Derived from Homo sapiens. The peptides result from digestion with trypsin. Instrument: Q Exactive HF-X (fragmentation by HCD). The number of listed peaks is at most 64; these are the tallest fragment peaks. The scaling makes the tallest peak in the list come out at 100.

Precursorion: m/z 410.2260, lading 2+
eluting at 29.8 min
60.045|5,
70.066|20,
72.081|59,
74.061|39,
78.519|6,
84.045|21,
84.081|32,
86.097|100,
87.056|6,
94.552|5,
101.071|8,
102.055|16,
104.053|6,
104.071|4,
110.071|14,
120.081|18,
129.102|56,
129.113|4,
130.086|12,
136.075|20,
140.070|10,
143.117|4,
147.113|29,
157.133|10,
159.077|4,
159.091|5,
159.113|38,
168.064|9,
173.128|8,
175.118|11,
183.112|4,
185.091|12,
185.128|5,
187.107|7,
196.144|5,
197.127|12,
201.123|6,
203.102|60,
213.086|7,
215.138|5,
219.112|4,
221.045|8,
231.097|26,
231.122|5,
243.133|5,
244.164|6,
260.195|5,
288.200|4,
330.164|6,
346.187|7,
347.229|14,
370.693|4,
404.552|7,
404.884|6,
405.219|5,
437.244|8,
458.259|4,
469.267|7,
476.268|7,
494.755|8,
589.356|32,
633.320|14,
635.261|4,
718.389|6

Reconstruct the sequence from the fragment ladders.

Neutral precursor mass: 818.437 Da, from m/z 410.2260 at charge 2+.

y fragments, read from the C-terminus, starting with one water and one proton (19.018):
y1 147.113: +128.095 = K
y2 260.195: +113.082 = L/I
y3 347.229: +87.034 = S
y4 476.268: +129.039 = E
y5 589.356: +113.088 = L/I
y6 718.389: +129.033 = E
Delta (MH+ - last y): 101.06 = T

The matched peptide reads TELESLK and has a calculated mass of 818.439 Da. These steps cannot tell L from I.

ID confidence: 99%
Peak assignments: 147.113: y1 | 260.195: y2 | 347.229: y3 | 476.268: y4 | 589.356: y5 | 718.389: y6 | 231.097: b2 | 129.102: y1-H2O | 130.086: y1-NH3 | 458.259: y4-H2O | 213.086: b2-H2O | 74.061: a1 | 203.102: a2 | 330.164: int(LES) | 60.045: immonium S | 84.045: immonium E-H2O | 84.081: immonium K-NH3 | 86.097: immonium L/I | 102.055: immonium E